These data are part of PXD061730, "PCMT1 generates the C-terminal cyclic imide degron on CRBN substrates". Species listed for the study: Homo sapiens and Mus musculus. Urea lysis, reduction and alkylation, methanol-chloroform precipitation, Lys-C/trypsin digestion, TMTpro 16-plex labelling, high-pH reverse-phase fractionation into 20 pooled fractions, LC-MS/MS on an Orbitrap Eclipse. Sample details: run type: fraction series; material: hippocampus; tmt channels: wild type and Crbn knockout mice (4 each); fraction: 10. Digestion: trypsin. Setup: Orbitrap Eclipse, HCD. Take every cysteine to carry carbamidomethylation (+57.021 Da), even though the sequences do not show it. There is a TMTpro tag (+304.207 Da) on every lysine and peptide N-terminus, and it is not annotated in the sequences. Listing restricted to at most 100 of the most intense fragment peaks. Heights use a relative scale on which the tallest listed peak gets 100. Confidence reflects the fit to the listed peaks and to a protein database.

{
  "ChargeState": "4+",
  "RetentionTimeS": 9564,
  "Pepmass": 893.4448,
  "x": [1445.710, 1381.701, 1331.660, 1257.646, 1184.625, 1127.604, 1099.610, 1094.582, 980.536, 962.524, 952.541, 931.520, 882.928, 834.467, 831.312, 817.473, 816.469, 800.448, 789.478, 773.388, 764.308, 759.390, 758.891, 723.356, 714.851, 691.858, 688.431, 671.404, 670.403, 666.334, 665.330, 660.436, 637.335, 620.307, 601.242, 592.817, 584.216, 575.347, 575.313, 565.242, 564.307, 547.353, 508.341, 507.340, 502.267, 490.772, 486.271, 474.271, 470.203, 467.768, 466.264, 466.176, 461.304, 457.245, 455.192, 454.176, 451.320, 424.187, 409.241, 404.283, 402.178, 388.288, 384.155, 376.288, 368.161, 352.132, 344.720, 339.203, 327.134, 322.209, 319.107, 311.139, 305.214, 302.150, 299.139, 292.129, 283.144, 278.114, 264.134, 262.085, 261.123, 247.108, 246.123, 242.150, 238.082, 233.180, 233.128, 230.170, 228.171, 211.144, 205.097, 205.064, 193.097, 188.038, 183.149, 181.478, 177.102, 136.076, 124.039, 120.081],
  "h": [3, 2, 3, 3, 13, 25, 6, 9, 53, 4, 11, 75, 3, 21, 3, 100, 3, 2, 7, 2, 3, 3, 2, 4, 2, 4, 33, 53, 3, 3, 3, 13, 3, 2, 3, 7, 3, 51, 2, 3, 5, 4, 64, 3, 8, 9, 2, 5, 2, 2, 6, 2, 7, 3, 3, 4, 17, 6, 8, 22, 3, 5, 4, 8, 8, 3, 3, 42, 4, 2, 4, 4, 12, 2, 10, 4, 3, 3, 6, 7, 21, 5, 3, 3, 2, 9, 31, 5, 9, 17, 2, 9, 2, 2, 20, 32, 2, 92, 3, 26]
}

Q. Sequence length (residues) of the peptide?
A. 25 residues long.

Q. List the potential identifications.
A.
1. VGNIEYFGM[Oxidation]GGYYGFPLQYYPYYGK | 0.99

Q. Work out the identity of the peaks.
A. 120.081 (F immonium); 136.076 (Y immonium); 177.102 (internal FG-CO); 183.149 (internal PL-CO); 205.064 (internal GM[Oxidation]); 205.097 (internal FG); 211.144 (internal PL); 233.128 (internal YP-CO); 242.150 (internal LQ); 261.123 (internal YP); 262.085 (internal GM[Oxidation]G); 264.134 (internal QY-CO); 278.114 (internal GGY); 283.144 (internal YF-CO); 292.129 (internal QY); 299.139 (internal YY-CO); 302.150 (internal GFP); 305.214 (tag ion); 311.139 (internal YF); 319.107 (internal GM[Oxidation]GG); 327.134 (internal YY); 339.203 (internal PLQ); 352.132 (internal FGM[Oxidation]); 368.161 (internal YFG); 376.288 (a1+); 384.155 (internal GYY); 404.283 (b1+); 424.187 (internal YYP); 451.320 (y1+); 455.192 (internal QYY); 461.304 (b2+); 466.264 (y5++); 486.271 (internal FPLQ); 502.267 (internal PLQY); 508.341 (y2+); 547.353 (a3+); 575.347 (b3+); 660.436 (a4+); 665.330 (internal PLQYY); 671.404 (y3+); 688.431 (b4+); 789.478 (a5+); 800.448 (b5-NH3+); 817.473 (b5+); 834.467 (y4+); 931.520 (y5+); 952.541 (a6+); 962.524 (b6-H2O+); 980.536 (b6+); 1094.582 (y6+); 1099.610 (a7+); 1127.604 (b7+); 1184.625 (b8+); 1257.646 (y7+); 1331.660 (b9+); 1381.701 (b11-CH4SO+); 1445.710 (b11+)